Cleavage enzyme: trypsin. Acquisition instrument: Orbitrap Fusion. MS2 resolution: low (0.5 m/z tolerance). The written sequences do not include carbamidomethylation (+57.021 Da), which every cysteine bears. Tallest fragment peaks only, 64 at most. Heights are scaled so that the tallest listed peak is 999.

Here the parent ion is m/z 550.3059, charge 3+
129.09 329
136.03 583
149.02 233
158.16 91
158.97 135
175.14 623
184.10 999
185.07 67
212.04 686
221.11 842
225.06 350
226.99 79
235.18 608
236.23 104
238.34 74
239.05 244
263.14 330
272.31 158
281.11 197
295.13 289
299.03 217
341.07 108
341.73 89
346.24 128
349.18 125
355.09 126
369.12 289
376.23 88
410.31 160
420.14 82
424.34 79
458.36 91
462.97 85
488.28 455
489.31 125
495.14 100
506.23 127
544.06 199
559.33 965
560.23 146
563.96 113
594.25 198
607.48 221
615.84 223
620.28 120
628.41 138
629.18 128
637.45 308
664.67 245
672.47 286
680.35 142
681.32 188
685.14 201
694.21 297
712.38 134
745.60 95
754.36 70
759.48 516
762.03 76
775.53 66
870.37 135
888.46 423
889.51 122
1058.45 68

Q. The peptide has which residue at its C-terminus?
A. R = arginine.

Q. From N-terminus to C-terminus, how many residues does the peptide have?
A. It contains 14 residues.

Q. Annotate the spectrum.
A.
y(1)	175.14
a(2)	235.18
Imm-Y	136.03
b(2)	263.14
y(11)²⁺	637.45
y(12)²⁺	694.21
y(10)²⁺	594.25
y(5)	681.32
y(3)-H2O	410.31
y(1)-NH3	158.16
b(3)	376.23
y(13)²⁺	775.53

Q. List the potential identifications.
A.
#1 VYLSVGPHDRPPRR, 0.99

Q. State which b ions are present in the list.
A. b2 and b3.

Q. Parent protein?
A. Flavin-containing monooxygenase FMO (MSMEI_1641, I7FGZ2), residues 191 to 204.